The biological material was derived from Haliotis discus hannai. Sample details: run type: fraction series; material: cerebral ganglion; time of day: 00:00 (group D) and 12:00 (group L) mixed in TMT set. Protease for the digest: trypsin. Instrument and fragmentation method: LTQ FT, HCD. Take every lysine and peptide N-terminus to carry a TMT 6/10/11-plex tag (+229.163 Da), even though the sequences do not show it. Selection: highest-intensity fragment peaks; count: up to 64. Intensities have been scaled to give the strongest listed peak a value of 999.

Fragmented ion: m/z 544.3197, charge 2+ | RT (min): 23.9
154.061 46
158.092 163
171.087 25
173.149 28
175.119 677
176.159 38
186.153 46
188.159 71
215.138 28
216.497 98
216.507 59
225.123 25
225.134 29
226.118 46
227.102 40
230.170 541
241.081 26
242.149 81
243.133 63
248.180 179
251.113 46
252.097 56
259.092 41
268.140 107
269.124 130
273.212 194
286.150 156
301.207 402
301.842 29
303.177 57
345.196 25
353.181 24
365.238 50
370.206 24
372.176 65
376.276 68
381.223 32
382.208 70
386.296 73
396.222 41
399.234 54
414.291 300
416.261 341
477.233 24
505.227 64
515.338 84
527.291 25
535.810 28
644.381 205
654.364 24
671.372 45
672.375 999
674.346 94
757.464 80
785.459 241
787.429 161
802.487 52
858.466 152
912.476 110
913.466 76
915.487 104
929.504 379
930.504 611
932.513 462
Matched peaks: 158.09: y_1-NH3 | 175.12: y_1 | 215.14: IE-CO internal | 225.12: IE-H2O internal | 230.17: cleaved tag | 241.08: EE-H2O internal | 242.15: LQ internal | 243.13: IE internal | 259.09: EE internal | 273.21: a_1 | 286.15: y_2-NH3 | 301.21: b_1 | 303.18: y_2 | 372.18: IEE internal | 386.30: a_2 | 399.23: y_3-NH3 | 414.29: b_2 | 416.26: y_3 | 515.34: a_3 | 527.29: y_4-H2O | 535.81: parent-NH3++ | 644.38: a_4 | 654.36: b_4-H2O | 672.38: b_4 | 674.35: y_5 | 757.46: a_5 | 785.46: b_5 | 787.43: y_6
Likeliest peptide: AIEELQR
P(correct): 90%
Next best: none found
Modified residues: only the fixed ones
Theoretical neutral mass: 1086.6236 Da
Precursor error: +1.1 ppm
Explained intensity: 60%
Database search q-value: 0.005
Protein: Paramyosin (A0A286QYA2)
Residues: 515-521